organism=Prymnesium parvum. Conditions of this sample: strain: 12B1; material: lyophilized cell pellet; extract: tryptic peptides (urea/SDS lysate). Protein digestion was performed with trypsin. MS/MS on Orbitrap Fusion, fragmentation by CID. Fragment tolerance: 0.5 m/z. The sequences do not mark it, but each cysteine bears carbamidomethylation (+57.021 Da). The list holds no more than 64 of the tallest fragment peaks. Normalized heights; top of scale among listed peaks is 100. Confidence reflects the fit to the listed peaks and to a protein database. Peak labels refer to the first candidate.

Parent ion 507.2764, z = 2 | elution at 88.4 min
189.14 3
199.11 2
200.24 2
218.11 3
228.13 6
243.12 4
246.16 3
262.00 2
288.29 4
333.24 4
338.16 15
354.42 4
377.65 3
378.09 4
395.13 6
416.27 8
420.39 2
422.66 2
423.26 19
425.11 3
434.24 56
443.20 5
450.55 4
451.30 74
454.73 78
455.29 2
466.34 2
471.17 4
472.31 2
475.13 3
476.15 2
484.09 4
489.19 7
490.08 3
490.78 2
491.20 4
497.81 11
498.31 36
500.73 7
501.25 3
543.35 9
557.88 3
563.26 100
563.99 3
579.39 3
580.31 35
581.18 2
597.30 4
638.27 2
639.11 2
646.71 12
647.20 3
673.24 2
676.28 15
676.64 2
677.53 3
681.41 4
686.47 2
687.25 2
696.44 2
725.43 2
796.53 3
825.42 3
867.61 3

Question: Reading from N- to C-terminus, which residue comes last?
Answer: Residue: lysine (K).

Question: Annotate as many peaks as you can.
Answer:
| m/z | ion |
|---|---|
| 218.11 | y2 +AK |
| 333.24 | y3 +D |
| 434.24 | y4 +T |
| 563.26 | y5 +E |
| 676.28 | y6 +L |
| 338.16 | b3 +(pyro)-QLL |
| 451.30 | b4 +L |
| 580.31 | b5 +E |
| 681.41 | b6 +T |
| 796.53 | b7 +D |
| 416.27 | y4-H2O |
| 423.26 | a4 |
| 498.31 | p-H2O++ |
| 581.18 | b5 isotope |

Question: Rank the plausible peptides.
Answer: (pyro)-QLLLETDAK (prob. 0.99)

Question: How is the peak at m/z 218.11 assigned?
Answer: m/z 218.11 is identified as y2, representing the last 2 residues (AK), charge 1+.

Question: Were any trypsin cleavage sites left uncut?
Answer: None were missed.